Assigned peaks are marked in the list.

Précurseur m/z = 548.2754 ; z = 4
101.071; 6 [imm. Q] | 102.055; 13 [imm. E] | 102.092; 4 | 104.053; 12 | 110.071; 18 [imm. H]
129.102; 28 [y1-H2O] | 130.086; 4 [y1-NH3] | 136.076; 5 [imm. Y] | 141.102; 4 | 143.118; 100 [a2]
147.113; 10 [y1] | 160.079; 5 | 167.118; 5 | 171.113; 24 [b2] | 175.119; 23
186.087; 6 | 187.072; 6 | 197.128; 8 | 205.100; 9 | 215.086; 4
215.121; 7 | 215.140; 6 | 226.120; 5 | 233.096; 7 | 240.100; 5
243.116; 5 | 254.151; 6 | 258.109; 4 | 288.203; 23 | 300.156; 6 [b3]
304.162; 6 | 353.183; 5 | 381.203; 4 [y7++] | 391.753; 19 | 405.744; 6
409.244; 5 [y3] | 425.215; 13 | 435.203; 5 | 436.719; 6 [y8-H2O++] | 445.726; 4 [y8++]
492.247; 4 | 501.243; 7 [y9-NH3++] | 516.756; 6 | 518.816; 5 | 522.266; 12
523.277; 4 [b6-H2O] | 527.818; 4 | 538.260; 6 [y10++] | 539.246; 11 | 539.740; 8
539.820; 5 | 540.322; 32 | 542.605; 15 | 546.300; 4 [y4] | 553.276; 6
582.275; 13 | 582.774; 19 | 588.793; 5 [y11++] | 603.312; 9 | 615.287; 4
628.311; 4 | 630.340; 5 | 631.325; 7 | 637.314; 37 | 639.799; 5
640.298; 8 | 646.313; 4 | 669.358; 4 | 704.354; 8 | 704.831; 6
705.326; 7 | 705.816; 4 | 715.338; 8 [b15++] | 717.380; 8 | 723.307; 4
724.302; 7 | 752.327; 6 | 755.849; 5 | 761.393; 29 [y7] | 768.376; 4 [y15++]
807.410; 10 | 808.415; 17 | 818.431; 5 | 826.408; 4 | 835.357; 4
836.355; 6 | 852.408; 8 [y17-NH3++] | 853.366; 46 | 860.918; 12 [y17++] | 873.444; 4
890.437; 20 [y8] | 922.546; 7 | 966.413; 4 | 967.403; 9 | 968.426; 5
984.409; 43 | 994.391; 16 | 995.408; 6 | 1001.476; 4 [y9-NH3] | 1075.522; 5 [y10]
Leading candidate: GIEGIANKGSSTGQEGGTHYVK
Probability correct: 99%
Not ruled out: none found
Modified residues: none
Elemental formula: C92H148N28O34
Calculated mass: 2189.0713 Da
Precursor error: +0.6 ppm
Matched intensity: 34%
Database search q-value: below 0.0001
Source protein: Signal peptidase I (Amuc_1465, B2UL14)
Residues: 285-306
Species: Akkermansia muciniphila
Measured neutral mass: 2189.072 Da
Stretches of unproven order: G1-I2, G4-I5, A6-N7, K8-S11, G13-Q14, G16-T18, Y20-V21

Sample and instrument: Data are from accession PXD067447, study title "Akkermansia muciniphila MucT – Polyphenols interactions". The material is from Akkermansia muciniphila ATCC BAA-835. Recorded for this sample: strain: MucT (ATCC BAA-835); material: cells; medium: basal medium; treatment: vehicle control; time: 12 h. The sample was digested using trypsin. Instrument = Orbitrap Exploris 480; fragmentation = HCD.